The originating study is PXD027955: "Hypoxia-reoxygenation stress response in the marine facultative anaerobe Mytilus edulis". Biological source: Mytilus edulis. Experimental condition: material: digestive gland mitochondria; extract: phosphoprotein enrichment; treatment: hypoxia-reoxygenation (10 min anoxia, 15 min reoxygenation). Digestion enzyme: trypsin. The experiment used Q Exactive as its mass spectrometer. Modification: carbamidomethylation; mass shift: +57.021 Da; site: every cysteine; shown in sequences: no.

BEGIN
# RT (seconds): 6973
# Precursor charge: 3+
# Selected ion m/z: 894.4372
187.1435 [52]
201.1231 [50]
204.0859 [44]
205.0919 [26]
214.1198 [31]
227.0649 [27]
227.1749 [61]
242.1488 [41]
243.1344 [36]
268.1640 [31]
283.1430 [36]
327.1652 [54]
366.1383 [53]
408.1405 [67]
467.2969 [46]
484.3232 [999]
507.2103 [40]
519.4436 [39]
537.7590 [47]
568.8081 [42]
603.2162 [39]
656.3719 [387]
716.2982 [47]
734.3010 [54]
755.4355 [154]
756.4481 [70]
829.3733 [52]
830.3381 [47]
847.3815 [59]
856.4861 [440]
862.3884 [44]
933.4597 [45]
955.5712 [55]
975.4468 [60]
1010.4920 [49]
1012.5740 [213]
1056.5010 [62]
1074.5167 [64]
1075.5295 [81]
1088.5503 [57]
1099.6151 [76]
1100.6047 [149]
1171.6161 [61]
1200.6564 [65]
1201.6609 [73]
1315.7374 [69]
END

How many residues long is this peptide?
The peptide is 25 residues long.

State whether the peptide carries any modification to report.
Yes, the peptide bears oxidation on M5.

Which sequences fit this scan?
* LEGDM[+15.9949]ATIQVYEDTSGVTVGDPVLR 0.99

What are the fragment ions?
201.1231,int VT
242.1488,int IQ
243.1344,b(2)
408.1405,int YED
467.2969,y(4)-NH3
484.3232,y(4)
507.2103,int VYED
656.3719,y(6)
716.2982,b(7)-H2O
734.3010,b(7)
755.4355,y(7)
829.3733,b(8)-H2O
847.3815,b(8)
856.4861,y(8)
955.5712,y(9)
975.4468,b(9)
1012.5740,y(10)
1056.5010,b(10)-H2O
1074.5167,b(10)
1075.5295,b(10) isotope
1099.6151,y(11)
1200.6564,y(12)
1201.6609,y(12) isotope

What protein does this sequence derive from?
H(+)-transporting two-sector ATPase (MEDL_28798, A0A8S3S9G9), residues 63 to 87.